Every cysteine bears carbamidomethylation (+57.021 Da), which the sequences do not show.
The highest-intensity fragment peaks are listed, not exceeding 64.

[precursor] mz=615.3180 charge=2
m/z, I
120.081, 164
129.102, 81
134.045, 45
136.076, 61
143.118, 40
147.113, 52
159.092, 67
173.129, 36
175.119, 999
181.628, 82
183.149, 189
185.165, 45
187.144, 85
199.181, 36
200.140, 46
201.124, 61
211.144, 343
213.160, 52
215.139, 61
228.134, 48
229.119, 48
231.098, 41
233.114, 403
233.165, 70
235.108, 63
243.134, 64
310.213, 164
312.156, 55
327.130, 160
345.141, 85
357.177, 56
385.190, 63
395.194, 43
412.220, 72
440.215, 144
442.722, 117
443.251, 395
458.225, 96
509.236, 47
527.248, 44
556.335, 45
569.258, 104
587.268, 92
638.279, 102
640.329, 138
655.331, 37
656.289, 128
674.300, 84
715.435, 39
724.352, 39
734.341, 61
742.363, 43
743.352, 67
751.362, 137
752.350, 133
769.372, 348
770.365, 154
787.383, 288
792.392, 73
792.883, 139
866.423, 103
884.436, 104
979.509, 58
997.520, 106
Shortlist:
1. ETNLESLPLVD - secure
PTMs: none | Calculated mass: 1228.6187 Da | Precursor error: +2.2 ppm | Backbone bonds with an ion: 9 of 10 | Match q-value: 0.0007 | Protein match: Vimentin (VIM, P48670) | Protein positions: 407-417 | Protein's organism: Cricetulus griseus | Measured neutral mass: 1228.621 Da | Residues the ladder does not order: E1-T2
Labelled peaks: y2 at 233.114; y4 at 443.251; b7-H2O at 769.372; int(LP) at 211.144; b7 at 787.383; int(LP-CO) at 183.149; int(PLV) at 310.213; b3-H2O at 327.130; b7-NH3 at 770.365; b4-H2O at 440.215; b6-H2O at 656.289; b9 at 997.520; b8 at 884.436; b5-H2O at 569.258; b8-H2O at 866.423; b4 at 458.225; b5 at 587.268; b3 at 345.141; b6 at 674.300; int(LE) at 243.134; int(SL) at 201.124; int(LE-CO) at 215.139; b9-H2O at 979.509; int(NLE) at 357.177; int(LV) at 213.160; int(NL) at 228.134; int(NL-CO) at 200.140; y1 at 134.045; int(LV-CO) at 185.165; y5 at 556.335; b2 at 231.098; int(SL-CO) at 173.129

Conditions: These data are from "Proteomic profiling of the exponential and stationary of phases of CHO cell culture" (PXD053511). Sample organism: Cricetulus griseus. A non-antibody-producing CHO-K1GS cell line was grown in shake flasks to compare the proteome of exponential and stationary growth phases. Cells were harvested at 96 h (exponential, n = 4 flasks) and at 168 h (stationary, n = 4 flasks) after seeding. Cleavage enzyme: trypsin. Instrument: Orbitrap Eclipse; fragmentation: HCD.